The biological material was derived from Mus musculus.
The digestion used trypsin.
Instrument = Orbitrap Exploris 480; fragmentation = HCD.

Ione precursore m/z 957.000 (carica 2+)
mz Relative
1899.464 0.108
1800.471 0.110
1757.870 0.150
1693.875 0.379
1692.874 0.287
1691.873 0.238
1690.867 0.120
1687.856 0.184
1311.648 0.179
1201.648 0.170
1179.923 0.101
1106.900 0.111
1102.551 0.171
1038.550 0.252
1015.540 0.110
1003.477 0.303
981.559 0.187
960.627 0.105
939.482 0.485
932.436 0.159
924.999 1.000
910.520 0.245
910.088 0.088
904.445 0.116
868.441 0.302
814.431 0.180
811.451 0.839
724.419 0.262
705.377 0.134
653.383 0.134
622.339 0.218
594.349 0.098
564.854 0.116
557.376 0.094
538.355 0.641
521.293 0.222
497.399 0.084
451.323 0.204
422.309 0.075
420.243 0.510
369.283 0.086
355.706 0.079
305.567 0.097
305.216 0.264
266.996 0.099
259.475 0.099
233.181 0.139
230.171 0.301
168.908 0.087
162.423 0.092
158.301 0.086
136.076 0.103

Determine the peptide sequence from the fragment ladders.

Precursor at m/z 957.000 and 2+, hence neutral mass 1911.985 Da.

With water plus a proton (19.018) as the starting point, the y ladder from the C-terminus reads:
y1 451.323: +432.305 = K(+304.21)
y2 538.355: +87.032 = S
y3 653.383: +115.028 = D
y4 724.419: +71.036 = A
y5 811.451: +87.032 = S
y6 910.520: +99.069 = V
y7 981.559: +71.039 = A
MH+ exceeds the last y ion by 931.43, corresponding to an unresolved gap

b series | from N-terminus | start H+ (1.007):
b1 420.243: +419.236 = D with the terminal +304.21
b2 521.293: +101.050 = T
b3 622.339: +101.046 = T
b5 932.436: +310.097 = a gap (could be M(+15.99) + Y, in either order)
b6 1003.477: +71.041 = A
b7 1102.551: +99.074 = V

What the steps support is (tmtpro)-DTT{310.097}AVSADSK(tmtpro); they leave the rest open.

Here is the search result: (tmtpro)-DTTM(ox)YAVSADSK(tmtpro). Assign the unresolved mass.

Gap 310.097 -> M(ox)Y (310.099)
Peptide mass: 1911.974 Da (calculated).

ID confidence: 99%
Fragment annotation: imm(Y) 136.076 | tag ion 305.216 | b1 420.243 | y1 451.323 | b2 521.293 | y2 538.355 | a3 594.349 | b3 622.339 | y3 653.383 | b4-CH4SO 705.377 | y4 724.419 | y5 811.451 | b5-CH4SO 868.441 | a5 904.445 | y6 910.520 | prec-CH4SO^2 924.999 | b5 932.436 | b6-CH4SO 939.482 | y7 981.559 | b6 1003.477 | b7-CH4SO 1038.550 | b7 1102.551 | b10-CH4SO 1311.648